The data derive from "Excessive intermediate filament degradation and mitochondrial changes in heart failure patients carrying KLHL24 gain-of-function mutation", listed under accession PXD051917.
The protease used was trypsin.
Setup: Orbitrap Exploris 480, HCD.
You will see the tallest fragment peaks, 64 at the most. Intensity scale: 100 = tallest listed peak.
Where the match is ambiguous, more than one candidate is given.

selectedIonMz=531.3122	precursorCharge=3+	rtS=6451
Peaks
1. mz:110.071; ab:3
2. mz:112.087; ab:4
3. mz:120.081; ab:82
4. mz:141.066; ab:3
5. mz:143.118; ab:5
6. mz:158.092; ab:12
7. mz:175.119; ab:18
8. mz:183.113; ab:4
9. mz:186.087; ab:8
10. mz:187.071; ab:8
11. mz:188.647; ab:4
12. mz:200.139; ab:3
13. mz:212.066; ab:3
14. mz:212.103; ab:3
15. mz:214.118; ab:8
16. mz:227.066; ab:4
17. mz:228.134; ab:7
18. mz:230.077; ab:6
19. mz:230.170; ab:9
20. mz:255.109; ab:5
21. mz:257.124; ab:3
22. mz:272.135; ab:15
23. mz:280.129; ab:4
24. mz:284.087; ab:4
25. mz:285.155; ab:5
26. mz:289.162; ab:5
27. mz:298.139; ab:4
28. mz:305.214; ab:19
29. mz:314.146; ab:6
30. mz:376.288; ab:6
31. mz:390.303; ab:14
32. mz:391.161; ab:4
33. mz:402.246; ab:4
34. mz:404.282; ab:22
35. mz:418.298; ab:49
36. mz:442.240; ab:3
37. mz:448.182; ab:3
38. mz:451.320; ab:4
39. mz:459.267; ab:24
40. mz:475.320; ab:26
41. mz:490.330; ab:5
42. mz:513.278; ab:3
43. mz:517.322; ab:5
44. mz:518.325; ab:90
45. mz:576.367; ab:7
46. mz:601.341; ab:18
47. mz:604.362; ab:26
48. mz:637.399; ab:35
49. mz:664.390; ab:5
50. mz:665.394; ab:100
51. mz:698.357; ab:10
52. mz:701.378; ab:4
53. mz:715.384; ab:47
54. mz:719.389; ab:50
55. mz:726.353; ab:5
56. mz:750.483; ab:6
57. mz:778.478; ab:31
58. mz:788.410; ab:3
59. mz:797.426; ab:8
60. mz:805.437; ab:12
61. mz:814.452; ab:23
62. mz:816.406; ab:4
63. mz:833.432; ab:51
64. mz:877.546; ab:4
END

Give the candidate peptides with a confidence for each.
* (tmtpro)-VNFLVNAAGINR	0.99

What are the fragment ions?
R-17 immonium = 112.09 | F immonium = 120.08 | y1-17 = 158.09 | y1 = 175.12 | internal NA = 186.09 | internal IN-28 = 200.14 | internal VN = 214.12 | internal IN = 228.13 | internal NAA = 257.12 | y2-17 = 272.14 | internal VNA = 285.16 | y2 = 289.16 | tag ion = 305.21 | internal NAAG = 314.15 | a1 = 376.29 | y3 = 402.25 | b1 = 404.28 | y4-17 = 442.24 | y4 = 459.27 | a2 = 490.33 | y5-17 = 513.28 | b2 = 518.33 | y6 = 601.34 | a3 = 637.40 | b3 = 665.39 | y7-17 = 698.36 | y7 = 715.38 | a4 = 750.48 | b4 = 778.48 | y8-17 = 797.43 | y8 = 814.45 | b5 = 877.55

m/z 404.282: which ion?
The ion b1 accounts for m/z 404.282: the first residue (V), charge 1+.

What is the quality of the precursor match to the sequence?
A theoretical m/z of 531.3128 puts the error at -1.2 ppm.